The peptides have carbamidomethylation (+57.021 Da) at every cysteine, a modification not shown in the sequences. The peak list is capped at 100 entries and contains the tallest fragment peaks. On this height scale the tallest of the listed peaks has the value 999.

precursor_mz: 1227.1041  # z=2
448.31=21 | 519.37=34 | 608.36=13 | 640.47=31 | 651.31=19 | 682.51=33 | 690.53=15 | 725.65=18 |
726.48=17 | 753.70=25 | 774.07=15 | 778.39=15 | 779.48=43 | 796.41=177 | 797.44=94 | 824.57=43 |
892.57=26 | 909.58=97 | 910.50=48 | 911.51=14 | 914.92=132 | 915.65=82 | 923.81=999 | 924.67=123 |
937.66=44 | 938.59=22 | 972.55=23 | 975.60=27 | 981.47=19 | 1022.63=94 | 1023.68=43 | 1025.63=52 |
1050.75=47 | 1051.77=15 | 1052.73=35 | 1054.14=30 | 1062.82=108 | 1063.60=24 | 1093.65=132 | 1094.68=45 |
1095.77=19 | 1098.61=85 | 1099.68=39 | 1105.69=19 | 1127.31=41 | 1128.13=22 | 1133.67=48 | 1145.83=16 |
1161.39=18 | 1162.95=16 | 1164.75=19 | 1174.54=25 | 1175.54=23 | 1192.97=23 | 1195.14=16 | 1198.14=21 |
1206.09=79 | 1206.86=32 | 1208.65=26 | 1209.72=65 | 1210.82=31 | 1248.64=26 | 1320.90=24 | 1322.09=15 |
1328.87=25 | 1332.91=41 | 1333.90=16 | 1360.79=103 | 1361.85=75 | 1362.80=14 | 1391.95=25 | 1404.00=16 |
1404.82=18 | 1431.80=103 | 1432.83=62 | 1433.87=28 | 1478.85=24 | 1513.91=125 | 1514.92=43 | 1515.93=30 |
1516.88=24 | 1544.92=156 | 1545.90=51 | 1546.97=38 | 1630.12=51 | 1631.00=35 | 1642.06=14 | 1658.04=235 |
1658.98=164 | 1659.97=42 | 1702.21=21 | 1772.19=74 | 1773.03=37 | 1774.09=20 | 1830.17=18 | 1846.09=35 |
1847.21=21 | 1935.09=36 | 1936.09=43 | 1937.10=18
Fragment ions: 448.31 y4; 519.37 y5; 608.36 b5; 682.51 y6; 779.48 y7-NH3; 796.41 y7; 797.44 y7 M+1; 892.57 y8-NH3; 909.58 y8; 910.50 y8 M+1; 923.81 y17++; 975.60 b8; 1022.63 y9; 1023.68 y9 M+1; 1062.82 y19++; 1093.65 y10; 1094.68 y10 M+1; 1127.31 y20++; 1133.67 b10; 1320.90 y12; 1322.09 y12 M+1; 1360.79 b12; 1361.85 b12 M+1; 1391.95 y13; 1431.80 b13; 1432.83 b13 M+1; 1478.85 y14; 1544.92 b14; 1545.90 b14 M+1; 1658.04 b15; 1658.98 b15 M+1; 1846.09 y17; 1847.21 y17 M+1; 1935.09 b17; 1936.09 b17 M+1
Candidate: TVEYDPNRSANIALINYADGEK (99%)
PTMs: none | Elemental formula: C106H165N29O38 | Precursor error: +2.7 ppm | Intensity explained: 60% | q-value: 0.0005 | From protein: Large ribosomal subunit protein uL2 (rplB, P42919) | Protein positions: 80-101 | Protein's organism: Bacillus subtilis | Measured neutral mass: 2452.194 Da | Residues the ladder does not order: T1-V2, Y4-D5, P6-R8, N11-I12, D19-K22

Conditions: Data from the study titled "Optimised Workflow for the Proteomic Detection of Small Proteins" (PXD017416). Species: Bacillus subtilis subsp. subtilis str. 168. Peptides were produced with trypsin as the protease. The fragments were produced by CID. MS2 resolution: low (0.5 m/z tolerance).